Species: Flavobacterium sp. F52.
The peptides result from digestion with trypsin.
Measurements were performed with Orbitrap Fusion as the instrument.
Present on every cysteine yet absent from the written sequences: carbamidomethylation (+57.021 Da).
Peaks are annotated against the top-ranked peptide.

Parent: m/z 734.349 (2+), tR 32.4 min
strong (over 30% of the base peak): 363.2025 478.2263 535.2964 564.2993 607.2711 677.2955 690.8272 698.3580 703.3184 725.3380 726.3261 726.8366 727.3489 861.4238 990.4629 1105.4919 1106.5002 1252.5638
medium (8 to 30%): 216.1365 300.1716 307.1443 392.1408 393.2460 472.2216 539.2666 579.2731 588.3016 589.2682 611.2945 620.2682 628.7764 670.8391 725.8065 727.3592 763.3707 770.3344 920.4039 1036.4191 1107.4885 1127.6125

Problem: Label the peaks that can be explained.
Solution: 216.1365 [b2+]; 363.2025 [b3+]; 478.2263 [b4+]; 535.2964 [y4+]; 579.2731 [a5+]; 589.2682 [b5-H2O+]; 607.2711 [b5+]; 690.8272 [y10++]; 698.3580 [y5+]; 725.3380 [precursor-H2O++]; 770.3344 [b6+]; 861.4238 [y6+]; 990.4629 [y7+]; 1105.4919 [y8+]; 1106.5002 [y8+ isotope]; 1252.5638 [y9+]

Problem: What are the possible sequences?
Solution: SKFDEYYNVFR - 0.99

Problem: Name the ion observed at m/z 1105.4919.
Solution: The signal at m/z 1105.4919 is annotated y8+: the last 8 residues (DEYYNVFR), charge 1+.

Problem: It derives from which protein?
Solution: DUF349 domain containing protein (SAMN02927916_1343, A0ABY0LH81, Flavobacterium anhuiense), residues 156 to 166; the same sequence is also encoded elsewhere (other genes: 2).